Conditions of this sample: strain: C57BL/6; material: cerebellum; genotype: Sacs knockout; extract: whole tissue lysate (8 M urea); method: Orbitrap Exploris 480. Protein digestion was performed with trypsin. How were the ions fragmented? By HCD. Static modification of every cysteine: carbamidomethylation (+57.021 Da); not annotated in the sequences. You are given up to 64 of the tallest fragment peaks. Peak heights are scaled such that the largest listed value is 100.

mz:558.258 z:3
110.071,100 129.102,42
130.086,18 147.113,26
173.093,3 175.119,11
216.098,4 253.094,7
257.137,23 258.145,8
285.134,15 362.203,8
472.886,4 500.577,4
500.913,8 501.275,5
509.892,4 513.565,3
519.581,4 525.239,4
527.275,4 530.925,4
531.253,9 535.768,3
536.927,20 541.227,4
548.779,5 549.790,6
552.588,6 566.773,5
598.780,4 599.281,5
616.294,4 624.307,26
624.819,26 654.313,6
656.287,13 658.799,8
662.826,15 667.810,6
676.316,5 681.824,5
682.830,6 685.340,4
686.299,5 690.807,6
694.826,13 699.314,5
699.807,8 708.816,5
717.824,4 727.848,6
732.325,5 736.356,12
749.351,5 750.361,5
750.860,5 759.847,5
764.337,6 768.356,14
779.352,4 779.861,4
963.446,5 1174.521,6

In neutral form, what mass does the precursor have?
By the relation M = (m/z − 1.00728) × 3, M is 1671.752 Da.

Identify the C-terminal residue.
Lysine, K.

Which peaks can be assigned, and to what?
147.113 = y1, 362.203 = y3, 694.826 = y11++, 768.356 = y12++, 285.134 = b2, 598.780 = b9++, 656.287 = b10++, 699.807 = b11++, 129.102 = y1-H2O, 130.086 = y1-NH3, 258.145 = y2-NH3, 173.093 = y3-NH3++, 662.826 = y11-CH4SO++, 686.299 = y11-NH3++, 736.356 = y12-CH4SO++, 759.847 = y12-NH3++, 690.807 = b11-H2O++, 257.137 = a2, 536.927 = p-CH4SO+++, 552.588 = p-NH3+++, 216.098 = SQ internal, 110.071 = Imm-H, 599.281 = b9++ isotope

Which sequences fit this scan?
HFGM[Oxidation]LHRWDDSQK, confident

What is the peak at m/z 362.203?
For m/z 362.203, the assignment is y3: the last 3 residues (SQK), charge 1+.

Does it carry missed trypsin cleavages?
Missed after R7; count 1.